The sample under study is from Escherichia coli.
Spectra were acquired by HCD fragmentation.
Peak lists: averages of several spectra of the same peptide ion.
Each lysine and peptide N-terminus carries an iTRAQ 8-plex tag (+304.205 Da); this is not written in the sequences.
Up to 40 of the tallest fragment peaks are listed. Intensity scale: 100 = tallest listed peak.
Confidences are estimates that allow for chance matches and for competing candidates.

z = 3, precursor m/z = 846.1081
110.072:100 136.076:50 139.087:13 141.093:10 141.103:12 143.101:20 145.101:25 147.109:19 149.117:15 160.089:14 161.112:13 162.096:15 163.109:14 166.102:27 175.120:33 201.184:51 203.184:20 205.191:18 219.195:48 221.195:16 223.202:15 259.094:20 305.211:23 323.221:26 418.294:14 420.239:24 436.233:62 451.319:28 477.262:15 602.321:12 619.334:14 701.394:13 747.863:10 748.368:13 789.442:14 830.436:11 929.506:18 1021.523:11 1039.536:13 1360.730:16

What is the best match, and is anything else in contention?
DGAALGYSHGFNIVEVGEQIR (near certain)

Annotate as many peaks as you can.
110.07	imm. H
136.08	imm. Y
175.12	y1+
305.21	whole tag
420.24	b1+
477.26	b2+
602.32	y5+
619.33	b4+
701.39	y6+
747.86	b12++
748.37	b12++ 13C
789.44	b6+
830.44	y7+
929.51	y8+
1021.52	b8-H2O+
1039.54	b8+
1360.73	y12+

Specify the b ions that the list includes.
b1, b2, b4, b6, b8 and b12.

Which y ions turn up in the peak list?
y1, y5, y6, y7, y8 and y12.

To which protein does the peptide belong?
Ketol-acid reductoisomerase (NADP(+)) (ilvC, P05793), residues 124 to 144.